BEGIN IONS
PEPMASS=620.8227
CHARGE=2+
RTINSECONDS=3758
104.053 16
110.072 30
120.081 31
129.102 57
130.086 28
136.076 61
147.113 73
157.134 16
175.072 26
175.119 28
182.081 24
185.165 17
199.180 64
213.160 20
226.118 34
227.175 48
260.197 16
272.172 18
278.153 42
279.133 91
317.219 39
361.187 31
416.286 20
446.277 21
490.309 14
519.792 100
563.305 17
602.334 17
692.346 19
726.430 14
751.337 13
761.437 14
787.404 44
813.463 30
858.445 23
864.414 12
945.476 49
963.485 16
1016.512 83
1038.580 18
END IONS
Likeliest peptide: DSPQSHVLVMK (confidence 99%)
Intensity explained: 42% | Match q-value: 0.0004 | Taxon: Homo sapiens | Precursor neutral mass: 1239.631 Da | Specificity: one end was not made by the enzyme | Stretches of unproven order: P3-Q4, H6-V7
Fragment annotation: {"147.113": "y1", "278.153": "y2", "490.309": "y4", "726.430": "y6", "813.463": "y7", "1038.580": "y9", "519.792": "y9^2", "563.305": "y10^2", "751.337": "b7", "864.414": "b8", "963.485": "b9", "129.102": "y1-H2O", "130.086": "y1-NH3", "945.476": "b9-H2O", "175.072": "a2", "104.053": "imm. M", "110.072": "imm. H"}

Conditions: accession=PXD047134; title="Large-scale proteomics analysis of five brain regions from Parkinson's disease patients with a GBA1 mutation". Derived from Homo sapiens. Non-targeted proteomics of post-mortem brain tissue from Parkinson's disease patients with a GBA1 mutation, idiopathic Parkinson's disease patients and matched controls. The study asks how protein levels and pathways differ between these groups across five brain regions. The sample: material: brain tissue; clinical group: idiopathic Parkinson's disease. Proteolysis was carried out with trypsin. The instrument in this experiment was Q Exactive HF; ions were fragmented by HCD.